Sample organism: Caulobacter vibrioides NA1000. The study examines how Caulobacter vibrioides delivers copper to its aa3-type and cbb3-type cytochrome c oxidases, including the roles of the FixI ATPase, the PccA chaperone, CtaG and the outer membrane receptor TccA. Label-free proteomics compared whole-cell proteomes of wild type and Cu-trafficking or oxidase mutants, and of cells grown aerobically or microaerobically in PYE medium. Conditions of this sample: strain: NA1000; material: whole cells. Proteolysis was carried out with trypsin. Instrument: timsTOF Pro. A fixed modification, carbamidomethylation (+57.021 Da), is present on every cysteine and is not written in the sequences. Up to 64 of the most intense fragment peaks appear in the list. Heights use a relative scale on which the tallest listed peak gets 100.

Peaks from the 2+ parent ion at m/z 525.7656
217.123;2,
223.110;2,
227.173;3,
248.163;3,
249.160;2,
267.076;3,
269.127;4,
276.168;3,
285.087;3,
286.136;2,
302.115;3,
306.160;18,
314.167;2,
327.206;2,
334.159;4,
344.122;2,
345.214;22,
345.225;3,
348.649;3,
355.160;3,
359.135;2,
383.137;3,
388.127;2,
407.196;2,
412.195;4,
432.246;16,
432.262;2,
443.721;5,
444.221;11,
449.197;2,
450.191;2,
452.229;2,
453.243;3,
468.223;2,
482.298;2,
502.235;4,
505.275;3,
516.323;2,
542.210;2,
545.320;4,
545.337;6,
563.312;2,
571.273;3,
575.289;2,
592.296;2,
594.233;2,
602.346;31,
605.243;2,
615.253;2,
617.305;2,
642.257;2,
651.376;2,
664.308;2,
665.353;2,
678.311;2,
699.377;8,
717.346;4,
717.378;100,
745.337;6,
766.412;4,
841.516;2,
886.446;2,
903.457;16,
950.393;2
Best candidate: FWDGLSPTK
ID confidence: very strong, 99%
Modifications: none; Molecular formula: C50H71N11O14; Precursor mass error: -1.5 ppm; Share of listed intensity explained: 65%; Backbone bonds with an ion: 7 of 8; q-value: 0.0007; Source protein: Superoxide dismutase (CCNA_03672, A0A0H3CDZ7); Residues: 76-84; Protein's organism: Caulobacter vibrioides; Measured neutral mass: 1049.517 Da; Peptide ends: one end was not made by the enzyme
Interpreted peaks: y2 (248.163) | internal WD (302.115) | a2 (306.160) | y3-H2O (327.206) | b2 (334.159) | y3 (345.214) | internal WDG (359.135) | y4 (432.246) | y8-NH3++ (443.721) | y8++ (452.229) | y5 (545.337) | y6 (602.346) | y7-H2O (699.377) | y7 (717.378) | y8-NH3 (886.446) | y8 (903.457)